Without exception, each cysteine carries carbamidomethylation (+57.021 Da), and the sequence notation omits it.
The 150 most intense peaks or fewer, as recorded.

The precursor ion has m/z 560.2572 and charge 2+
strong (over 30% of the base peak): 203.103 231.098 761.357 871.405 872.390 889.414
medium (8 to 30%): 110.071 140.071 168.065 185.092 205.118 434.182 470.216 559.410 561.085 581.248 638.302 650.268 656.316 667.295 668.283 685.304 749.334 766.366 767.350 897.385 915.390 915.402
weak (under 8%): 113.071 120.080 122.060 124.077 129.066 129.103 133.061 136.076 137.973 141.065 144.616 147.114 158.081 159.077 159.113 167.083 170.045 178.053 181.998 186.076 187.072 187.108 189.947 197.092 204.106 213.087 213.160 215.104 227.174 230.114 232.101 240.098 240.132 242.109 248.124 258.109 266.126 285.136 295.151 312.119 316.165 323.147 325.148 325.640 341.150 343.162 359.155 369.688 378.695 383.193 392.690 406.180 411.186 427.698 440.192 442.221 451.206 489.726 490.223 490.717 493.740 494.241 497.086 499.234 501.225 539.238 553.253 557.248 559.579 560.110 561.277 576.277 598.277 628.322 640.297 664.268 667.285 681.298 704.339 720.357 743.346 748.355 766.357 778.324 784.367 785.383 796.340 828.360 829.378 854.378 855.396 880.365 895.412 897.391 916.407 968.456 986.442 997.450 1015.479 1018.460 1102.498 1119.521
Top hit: TEQGGAHFSVS
Confidence: 0.99
Chemical formula: C47H70N14O18
Intensity explained: 50%
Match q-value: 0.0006
Protein: X-ray repair cross-complementing protein 5 (XRCC5, P13010)
Position in protein: 569-579
Peptide ends: one end was not made by the enzyme
Interpreted peaks: immonium H at 110.07, immonium F at 120.08, internal GA at 129.07, y2-18 at 187.11, a2 at 203.10, a2 M+1 at 204.11, y2 at 205.12, b2-18 at 213.09, internal EQ-28 at 230.11, b2 at 231.10, b2 M+1 at 232.10, internal EQ-18 at 240.10, internal EQ at 258.11, internal GAH at 266.13, internal HF at 285.14, internal GGAH at 323.15, b7^2 at 341.15, b3 at 359.16, y10-17^2 at 501.23, y5 at 576.28, b7-17 at 664.27, b7 at 681.30, y7 at 704.34, y8-18 at 743.35, y8 at 761.36, b8 at 828.36, y9-18 at 871.41, y9-17 at 872.39, y9 at 889.41, b9-18 at 897.39, b9 at 915.39, y10 at 1018.46

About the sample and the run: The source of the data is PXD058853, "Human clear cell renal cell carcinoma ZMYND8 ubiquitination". The analysed material came from Homo sapiens. Sample conditions: strain: HEK293T; material: cell lysate immunoprecipitate; genotype: overexpression of tagged ZMYND8, ubiquitin and SPOP. Digest: trypsin. Analysis was carried out on LTQ Orbitrap Elite. These are deconvoluted peaks, so an ion of higher charge, the precursor included, can appear at its 1+ m/z.